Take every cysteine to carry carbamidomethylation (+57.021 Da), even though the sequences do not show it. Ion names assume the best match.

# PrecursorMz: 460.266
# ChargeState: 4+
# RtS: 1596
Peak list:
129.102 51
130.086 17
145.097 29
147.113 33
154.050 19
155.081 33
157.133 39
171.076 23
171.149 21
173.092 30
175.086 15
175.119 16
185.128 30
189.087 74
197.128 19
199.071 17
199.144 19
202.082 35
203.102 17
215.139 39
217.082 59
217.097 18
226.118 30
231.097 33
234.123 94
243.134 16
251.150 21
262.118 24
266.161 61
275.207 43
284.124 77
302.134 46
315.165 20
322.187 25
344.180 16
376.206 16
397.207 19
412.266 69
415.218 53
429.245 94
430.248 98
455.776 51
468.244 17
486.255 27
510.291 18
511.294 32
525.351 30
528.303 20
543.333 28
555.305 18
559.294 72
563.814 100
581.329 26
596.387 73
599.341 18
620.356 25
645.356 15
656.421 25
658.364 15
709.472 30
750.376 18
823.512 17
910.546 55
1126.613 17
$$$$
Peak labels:
- y1, 147.113
- y2, 275.207
- y3, 412.266
- y4, 525.351
- y5, 596.387
- y6, 709.472
- y7, 823.512
- y8, 910.546
- y8 2+, 455.776
- y10, 1126.613
- y10 2+, 563.814
- y11 2+, 620.356
- b2, 173.092
- b3, 302.134
- b4, 415.218
- b5, 528.303
- b6, 599.341
- y1-H2O, 129.102
- y1-NH3, 130.086
- y9-H2O 2+, 511.294
- y10-NH3 2+, 555.305
- b2-H2O, 155.081
- b3-H2O, 284.124
- b4-H2O, 397.207
- b5-H2O, 510.291
- b6-H2O, 581.329
- a2, 145.097
- internal-LA-CO, 157.133
- internal-LA, 185.128
- internal-SE-CO, 189.087
- internal-SE-H2O, 199.071
- internal-SN, 202.082
- internal-TE-CO, 203.102
- internal-EI-CO, 215.139
- internal-SE, 217.082
- internal-TE, 231.097
- internal-EI, 243.134
- internal-IH, 251.150
- internal-HK, 266.161
- internal-SNL, 315.165
- internal-AIH, 322.187
- internal-TEI, 344.180
Leading candidate: ATEILALSESNLAIHKK
Confidence: 0.99
Mods: none | Chemical formula: C81H140N22O26 | Monoisotopic mass: 1837.0309 Da | Intensity explained: 68% | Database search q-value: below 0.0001 | From protein: Outer membrane efflux protein (VSAL_II0019, B6EQ11) | Organism: Aliivibrio salmonicida | Observed mass: 1837.035 Da | Order taken from the database: A1-T2, S8-E9

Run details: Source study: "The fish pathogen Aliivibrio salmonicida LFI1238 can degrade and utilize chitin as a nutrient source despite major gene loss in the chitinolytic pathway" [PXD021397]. Derived from Aliivibrio salmonicida LFI1238. Sample conditions: strain: LFI1238; medium: minimal medium with 1% beta-chitin as sole carbon source; time: mid-exponential phase. For digestion, trypsin was used. Fragmentation: HCD; instrument: Q Exactive.